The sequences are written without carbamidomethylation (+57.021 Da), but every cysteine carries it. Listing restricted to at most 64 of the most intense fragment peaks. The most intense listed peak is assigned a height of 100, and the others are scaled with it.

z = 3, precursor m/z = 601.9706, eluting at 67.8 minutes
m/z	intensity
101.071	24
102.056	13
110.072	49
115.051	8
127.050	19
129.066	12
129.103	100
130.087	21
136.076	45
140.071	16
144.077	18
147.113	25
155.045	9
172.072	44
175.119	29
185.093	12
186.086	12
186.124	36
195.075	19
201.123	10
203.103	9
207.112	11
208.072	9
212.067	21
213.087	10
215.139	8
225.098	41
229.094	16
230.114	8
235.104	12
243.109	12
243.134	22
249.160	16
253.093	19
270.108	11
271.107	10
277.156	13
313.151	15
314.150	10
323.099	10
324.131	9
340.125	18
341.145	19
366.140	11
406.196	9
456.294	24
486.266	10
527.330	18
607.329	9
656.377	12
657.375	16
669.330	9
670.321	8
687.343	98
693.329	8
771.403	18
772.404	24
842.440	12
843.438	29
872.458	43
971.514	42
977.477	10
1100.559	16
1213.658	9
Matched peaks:
147.113  y1 +K
687.343  y7
872.458  y9 +GK
971.514  y10 +V
486.266  y10²⁺
1100.559  y11 +E
1213.658  y12 +L
607.329  y12²⁺
172.072  b2 +NG
229.094  b3 +G
129.103  y1-H2O
130.087  y1-NH3
230.114  y5-NH3²⁺
669.330  y7-H2O
670.321  y7-NH3
155.045  b2-NH3
212.067  b3-NH3
340.125  b4-NH3
144.077  a2
243.109  int(GGQ)
406.196  int(YLE)
101.071  imm(Q)
102.056  imm(E)
136.076  imm(Y)
Best candidate: NGGQAYLEVGKPNNGGTK [0.90]
Mods: none | Theoretical neutral mass: 1802.8911 Da | Error: -0.6 ppm | Bonds covered: 8 of 17 | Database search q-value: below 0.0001 | Species: Bordetella bronchiseptica | Neutral mass: 1802.890 Da | Stretches of unproven order: N1-G2, Q4-Y6, G10-K11, P12-T17
Probably mixed in: ETGAADEAPLAR (2+, m/z 600.80): y1 175.119, y4 456.294, y5 527.330, y6 656.377, y7 771.403, y8 842.440

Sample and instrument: The sample was obtained from Bordetella bronchiseptica. Experimental condition: material: cells; medium: Stainer-Scholte medium. Proteins were digested with trypsin. Source instrument: Q Exactive.